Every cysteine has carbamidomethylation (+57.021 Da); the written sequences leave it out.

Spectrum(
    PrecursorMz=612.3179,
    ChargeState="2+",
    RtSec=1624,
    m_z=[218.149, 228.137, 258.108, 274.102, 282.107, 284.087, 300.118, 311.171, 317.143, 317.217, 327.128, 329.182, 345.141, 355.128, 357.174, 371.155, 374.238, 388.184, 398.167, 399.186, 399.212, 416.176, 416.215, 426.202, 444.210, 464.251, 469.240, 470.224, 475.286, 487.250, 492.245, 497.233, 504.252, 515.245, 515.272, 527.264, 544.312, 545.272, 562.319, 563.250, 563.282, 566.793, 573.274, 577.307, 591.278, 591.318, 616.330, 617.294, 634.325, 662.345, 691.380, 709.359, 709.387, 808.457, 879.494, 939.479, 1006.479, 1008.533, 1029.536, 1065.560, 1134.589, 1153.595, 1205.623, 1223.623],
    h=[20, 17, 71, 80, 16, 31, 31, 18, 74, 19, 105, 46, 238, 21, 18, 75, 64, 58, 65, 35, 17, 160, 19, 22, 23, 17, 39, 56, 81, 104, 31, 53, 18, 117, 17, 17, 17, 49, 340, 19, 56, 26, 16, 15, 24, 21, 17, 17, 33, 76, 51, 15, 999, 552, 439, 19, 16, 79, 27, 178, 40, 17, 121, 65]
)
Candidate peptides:
1) ASGEAVFSTGVAK (0.99)
Modified residues: none | Calculated monoisotopic mass: 1222.6194 Da | Share of listed intensity explained: 79% | Cleavages seen: 10 of 12 | Protein match: TonB-dependent receptor (CCNA_03248, A0A0H3CB68) | Residues whose order the peaks leave open: A1-S2, A12-K13
Matched peaks:
218.149	y2
258.108	internal GEA
274.102	internal SGE
317.143	a4
317.217	y3
327.128	b4-H2O
329.182	internal TGVA
345.141	b4
357.174	internal GEAV
374.238	y4
388.184	a5
398.167	b5-H2O
416.176	b5
475.286	y5
487.250	a6
497.233	b6-H2O
515.245	b6
544.312	y6-H2O
562.319	y6
691.380	y7-H2O
709.387	y7
808.457	y8
879.494	y9
1006.479	b11
1008.533	y10
1065.560	y11
1134.589	y12-H2O
1223.623	prec

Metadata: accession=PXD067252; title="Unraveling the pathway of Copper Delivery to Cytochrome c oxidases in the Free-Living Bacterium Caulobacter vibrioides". The analysed material came from Caulobacter vibrioides NA1000. The sample: strain: NA1000; material: whole cells. Protein cleavage by trypsin. Instrument used: timsTOF Pro.